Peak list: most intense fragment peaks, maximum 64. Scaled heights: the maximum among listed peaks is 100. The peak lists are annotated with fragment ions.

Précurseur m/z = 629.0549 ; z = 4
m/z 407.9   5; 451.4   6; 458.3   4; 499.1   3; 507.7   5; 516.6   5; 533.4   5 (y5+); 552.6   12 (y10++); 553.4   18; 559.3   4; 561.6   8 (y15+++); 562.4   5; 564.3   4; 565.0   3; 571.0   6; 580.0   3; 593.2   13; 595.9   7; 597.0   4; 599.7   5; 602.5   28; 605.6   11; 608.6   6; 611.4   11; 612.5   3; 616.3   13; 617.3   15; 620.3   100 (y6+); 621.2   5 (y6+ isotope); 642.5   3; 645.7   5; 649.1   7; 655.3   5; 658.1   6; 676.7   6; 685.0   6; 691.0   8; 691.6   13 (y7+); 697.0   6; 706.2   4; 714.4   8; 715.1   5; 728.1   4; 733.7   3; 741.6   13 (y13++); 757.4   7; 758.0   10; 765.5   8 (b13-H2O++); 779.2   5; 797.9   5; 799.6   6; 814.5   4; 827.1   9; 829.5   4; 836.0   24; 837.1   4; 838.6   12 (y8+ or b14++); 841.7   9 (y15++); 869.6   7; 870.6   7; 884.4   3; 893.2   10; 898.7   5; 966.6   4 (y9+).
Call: ENAQHHDSLIQHHQFASGTSIR
Confidence: very high, 99%
Mods: none
Formula: C106H161N37O35
Calculated monoisotopic mass: 2512.1956 Da
Precursor mass error: -2.0 ppm
Matched intensity: 33%
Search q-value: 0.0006
Protein: tRNA(Met) cytidine acetate ligase (tmcAL, Q99UX8)
Order taken from the database: E1-D7, S8-L9, I10-H12, Q14-F15, G18-R22

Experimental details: Sample: Staphylococcus aureus subsp. aureus str. Newman. Sample details: strain: Newman; material: cells; medium: chemically defined medium without methionine; treatment: methionine addition after methionine deprivation; dose: 10 mM methionine; time: 240 min after methionine addition; method: Orbitrap Elite, label-free. Protein digestion was performed with trypsin. The spectra were recorded with CID fragmentation. Fragments were measured at unit resolution, so match them within 0.5 m/z.